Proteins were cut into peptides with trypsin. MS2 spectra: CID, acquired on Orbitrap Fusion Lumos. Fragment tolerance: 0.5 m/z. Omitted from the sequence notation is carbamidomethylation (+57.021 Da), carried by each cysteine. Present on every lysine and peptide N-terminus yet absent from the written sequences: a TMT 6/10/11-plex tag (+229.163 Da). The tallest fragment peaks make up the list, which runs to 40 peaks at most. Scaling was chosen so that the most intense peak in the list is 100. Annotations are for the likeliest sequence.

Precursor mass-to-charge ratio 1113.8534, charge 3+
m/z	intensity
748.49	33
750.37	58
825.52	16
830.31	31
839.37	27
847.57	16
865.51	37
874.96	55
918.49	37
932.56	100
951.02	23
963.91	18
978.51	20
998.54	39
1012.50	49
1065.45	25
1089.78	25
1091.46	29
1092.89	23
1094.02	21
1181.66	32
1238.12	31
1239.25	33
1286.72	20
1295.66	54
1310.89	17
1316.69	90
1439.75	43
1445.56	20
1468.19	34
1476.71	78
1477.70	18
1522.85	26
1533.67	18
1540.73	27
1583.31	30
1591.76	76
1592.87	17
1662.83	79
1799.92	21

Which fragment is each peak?
748.49 b4, 750.37 y6, 839.37 b13^2, 847.57 b5, 865.51 y7, 874.96 b14^2, 918.49 b6, 932.56 b15^2, 951.02 y16^2, 978.51 y8, 1012.50 b16^2, 1065.45 b7, 1091.46 y9, 1181.66 b19^2, 1238.12 b20^2, 1286.72 b21-H2O^2, 1295.66 b21^2, 1316.69 y11, 1439.75 b11, 1468.19 b24^2, 1476.71 y12, 1477.70 y12 isotope, 1522.85 b12-H2O, 1533.67 b25^2, 1540.73 b12, 1583.31 b26^2, 1591.76 y13, 1592.87 y13 isotope, 1662.83 y14, 1799.92 y15

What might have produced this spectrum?
QNFEVAFSSAETHADCPQLLDTEDMVR (confident, 99%)

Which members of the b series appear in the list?
b4, b5, b6, b7, b11, b12, b13, b14, b15, b16, b19, b20, b21, b24, b25 and b26.